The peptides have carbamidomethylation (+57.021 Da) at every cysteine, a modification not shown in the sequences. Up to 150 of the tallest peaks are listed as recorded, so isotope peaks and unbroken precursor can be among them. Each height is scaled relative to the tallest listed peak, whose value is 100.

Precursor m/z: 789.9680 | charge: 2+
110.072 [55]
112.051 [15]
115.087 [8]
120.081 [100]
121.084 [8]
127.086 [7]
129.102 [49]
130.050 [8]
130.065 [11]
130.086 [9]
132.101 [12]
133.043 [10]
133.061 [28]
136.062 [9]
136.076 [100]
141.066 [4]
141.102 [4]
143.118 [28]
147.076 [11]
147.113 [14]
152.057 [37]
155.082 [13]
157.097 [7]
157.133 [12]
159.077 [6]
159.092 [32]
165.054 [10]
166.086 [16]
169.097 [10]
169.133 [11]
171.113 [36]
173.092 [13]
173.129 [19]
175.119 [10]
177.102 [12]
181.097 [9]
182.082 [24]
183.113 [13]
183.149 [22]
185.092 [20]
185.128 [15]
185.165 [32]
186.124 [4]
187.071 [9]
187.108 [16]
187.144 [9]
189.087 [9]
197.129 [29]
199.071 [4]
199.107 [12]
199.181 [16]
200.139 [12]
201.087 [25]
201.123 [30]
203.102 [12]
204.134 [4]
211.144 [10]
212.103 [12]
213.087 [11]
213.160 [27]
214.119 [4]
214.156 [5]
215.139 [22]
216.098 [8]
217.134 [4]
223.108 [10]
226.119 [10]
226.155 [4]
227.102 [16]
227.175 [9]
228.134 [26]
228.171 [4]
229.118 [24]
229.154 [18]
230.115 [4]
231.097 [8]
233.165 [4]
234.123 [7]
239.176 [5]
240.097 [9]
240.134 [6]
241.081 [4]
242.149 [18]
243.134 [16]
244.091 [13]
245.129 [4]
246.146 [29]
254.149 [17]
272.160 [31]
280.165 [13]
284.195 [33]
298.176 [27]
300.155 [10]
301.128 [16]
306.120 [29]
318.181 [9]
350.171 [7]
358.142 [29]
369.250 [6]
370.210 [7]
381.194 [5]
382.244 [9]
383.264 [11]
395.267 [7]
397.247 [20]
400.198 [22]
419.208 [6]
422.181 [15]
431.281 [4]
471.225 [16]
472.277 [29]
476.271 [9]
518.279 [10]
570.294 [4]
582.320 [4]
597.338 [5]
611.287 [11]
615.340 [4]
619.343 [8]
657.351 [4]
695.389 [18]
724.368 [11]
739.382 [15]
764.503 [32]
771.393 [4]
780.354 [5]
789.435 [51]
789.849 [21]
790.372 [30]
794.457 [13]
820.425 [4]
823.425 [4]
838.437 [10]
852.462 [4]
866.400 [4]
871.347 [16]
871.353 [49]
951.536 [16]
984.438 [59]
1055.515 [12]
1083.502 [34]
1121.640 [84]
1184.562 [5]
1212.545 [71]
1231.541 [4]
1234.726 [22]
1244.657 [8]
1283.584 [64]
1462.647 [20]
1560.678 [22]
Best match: VAIVKPGVPMEIVLN (probable)
Modifications: none | Theoretical neutral mass: 1577.9215 Da | Matched intensity: 14% | Source protein: Hypoxia up-regulated protein 1 (Hyou1, Q9JKR6) | Location: 47-61 | Taxon: Mus musculus
Assignments: y1 = 133.061, y2 = 246.146, b2 = 171.113, b3 = 284.195, b4 = 383.264, b8 = 764.503, b9++ = 431.281, b11 = 1121.640, b12 = 1234.726, y2-H2O = 228.134, y2-NH3 = 229.118, a2 = 143.118

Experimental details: Taxon: Mus musculus. Conditions of this sample: strain: NOD; material: pancreatic islets. Peptides were generated by digestion with trypsin. Instrument: timsTOF. Fragment peaks have been charge-reduced to 1+ wherever their charge could be determined.